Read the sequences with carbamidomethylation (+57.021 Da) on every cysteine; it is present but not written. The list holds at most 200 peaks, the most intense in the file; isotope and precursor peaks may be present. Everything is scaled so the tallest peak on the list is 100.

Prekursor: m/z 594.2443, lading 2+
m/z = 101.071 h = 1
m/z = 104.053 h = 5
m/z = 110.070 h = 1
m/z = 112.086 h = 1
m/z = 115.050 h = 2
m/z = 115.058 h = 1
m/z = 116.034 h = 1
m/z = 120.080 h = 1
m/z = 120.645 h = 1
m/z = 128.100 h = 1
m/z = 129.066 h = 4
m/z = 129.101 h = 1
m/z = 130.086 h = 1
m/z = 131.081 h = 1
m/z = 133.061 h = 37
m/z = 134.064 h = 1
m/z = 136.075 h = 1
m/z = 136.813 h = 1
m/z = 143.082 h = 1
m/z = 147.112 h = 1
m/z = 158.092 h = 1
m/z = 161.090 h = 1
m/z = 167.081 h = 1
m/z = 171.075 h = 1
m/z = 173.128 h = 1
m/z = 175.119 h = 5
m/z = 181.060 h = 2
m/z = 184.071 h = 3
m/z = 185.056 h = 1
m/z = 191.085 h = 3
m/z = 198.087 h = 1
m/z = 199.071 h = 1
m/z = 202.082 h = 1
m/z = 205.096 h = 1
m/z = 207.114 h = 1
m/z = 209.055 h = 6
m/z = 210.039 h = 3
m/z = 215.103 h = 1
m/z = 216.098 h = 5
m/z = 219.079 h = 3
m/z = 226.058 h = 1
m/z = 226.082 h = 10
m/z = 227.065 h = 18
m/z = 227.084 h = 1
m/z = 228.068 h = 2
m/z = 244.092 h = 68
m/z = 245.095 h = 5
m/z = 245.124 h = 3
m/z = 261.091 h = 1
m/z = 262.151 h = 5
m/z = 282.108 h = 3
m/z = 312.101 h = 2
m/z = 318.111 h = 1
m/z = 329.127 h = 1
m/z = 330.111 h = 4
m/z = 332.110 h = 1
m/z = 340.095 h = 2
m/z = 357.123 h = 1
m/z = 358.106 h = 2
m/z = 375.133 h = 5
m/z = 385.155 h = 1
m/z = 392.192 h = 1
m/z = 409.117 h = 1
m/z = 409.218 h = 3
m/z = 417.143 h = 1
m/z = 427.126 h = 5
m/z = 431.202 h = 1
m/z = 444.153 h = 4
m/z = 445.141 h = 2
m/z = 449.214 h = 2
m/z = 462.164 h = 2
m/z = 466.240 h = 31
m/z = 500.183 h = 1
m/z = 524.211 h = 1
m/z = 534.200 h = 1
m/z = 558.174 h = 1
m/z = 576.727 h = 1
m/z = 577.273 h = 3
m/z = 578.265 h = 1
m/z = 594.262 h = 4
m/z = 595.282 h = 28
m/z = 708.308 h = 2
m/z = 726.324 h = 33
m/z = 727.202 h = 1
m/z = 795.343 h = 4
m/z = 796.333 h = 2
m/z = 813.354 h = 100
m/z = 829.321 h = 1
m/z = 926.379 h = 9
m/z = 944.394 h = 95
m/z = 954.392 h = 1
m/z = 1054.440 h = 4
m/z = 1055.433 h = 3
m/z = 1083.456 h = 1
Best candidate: DQMSMEGFSR, 0.99
Modified residues: none | Mass error: -0.5 ppm | Intensity explained: 76% | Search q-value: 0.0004 | Observed mass: 1186.474 Da
Peak labels: 101.07 = Q immonium | 104.05 = M immonium | 112.09 = R-NH3 immonium | 120.08 = F immonium | 158.09 = y1-NH3 | 175.12 = y1 | 191.09 = int MS-CO | 205.10 = int GF | 216.10 = a2 | 219.08 = int MS | 226.08 = b2-H2O | 227.07 = b2-NH3 | 227.08 = b2-H2O M+1 | 228.07 = b2-NH3 M+1 | 244.09 = b2 | 245.10 = b2 M+1 | 245.12 = y2-NH3 | 261.09 = int ME | 262.15 = y2 | 318.11 = int MEG | 357.12 = b3-H2O | 358.11 = b3-NH3 | 375.13 = b3 | 392.19 = y3-NH3 | 409.22 = y3 | 444.15 = b4-H2O | 445.14 = b4-NH3 | 449.21 = y4-NH3 | 462.16 = b4 | 466.24 = y4 | 577.27 = y5-H2O | 708.31 = y6-H2O | 726.32 = y6 | 795.34 = y7-H2O | 796.33 = y7-NH3 | 813.35 = y7 | 926.38 = y8-H2O | 944.39 = y8 | 1054.44 = y9-H2O

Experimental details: Digest: trypsin. Spectrometer: Orbitrap Fusion Lumos.